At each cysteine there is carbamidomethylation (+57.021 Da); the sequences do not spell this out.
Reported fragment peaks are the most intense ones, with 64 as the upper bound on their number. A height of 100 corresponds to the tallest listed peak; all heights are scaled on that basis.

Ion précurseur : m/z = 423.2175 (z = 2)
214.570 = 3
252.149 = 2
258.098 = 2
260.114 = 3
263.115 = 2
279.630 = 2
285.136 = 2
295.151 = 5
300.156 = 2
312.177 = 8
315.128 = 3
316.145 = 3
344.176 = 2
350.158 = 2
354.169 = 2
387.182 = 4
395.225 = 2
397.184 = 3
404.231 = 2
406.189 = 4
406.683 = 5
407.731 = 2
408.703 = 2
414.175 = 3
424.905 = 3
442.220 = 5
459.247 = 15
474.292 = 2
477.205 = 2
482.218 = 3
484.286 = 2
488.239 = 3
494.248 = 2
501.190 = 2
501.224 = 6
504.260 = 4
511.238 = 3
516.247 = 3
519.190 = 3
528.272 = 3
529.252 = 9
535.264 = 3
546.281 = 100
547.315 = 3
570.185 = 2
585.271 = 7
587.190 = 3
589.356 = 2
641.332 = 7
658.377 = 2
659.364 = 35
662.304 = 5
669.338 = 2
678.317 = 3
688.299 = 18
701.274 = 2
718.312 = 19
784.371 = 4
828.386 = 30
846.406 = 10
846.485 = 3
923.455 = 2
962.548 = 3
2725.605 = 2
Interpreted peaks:
312.177  y(2)+ +HR
459.247  y(3)+ +F
546.281  y(4)+ +S
659.364  y(5)+ +I
300.156  b(3)+ +DAI
295.151  y(2)-NH3+
442.220  y(3)-NH3+
528.272  y(4)-H2O+
529.252  y(4)-NH3+
516.247  b(5)-H2O+
285.136  FH internal
Candidate peptides:
- DAISFHR, 95%
Theoretical neutral mass: 844.4192 Da | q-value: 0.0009 | Measured neutral mass: 844.420 Da | Residues whose order the peaks leave open: D1-A2, H6-R7

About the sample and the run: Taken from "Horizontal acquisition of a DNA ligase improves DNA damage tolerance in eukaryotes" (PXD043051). Sample source (organism): Adineta vaga. Proteins were subjected to digestion with trypsin. Spectra were acquired on timsTOF Pro.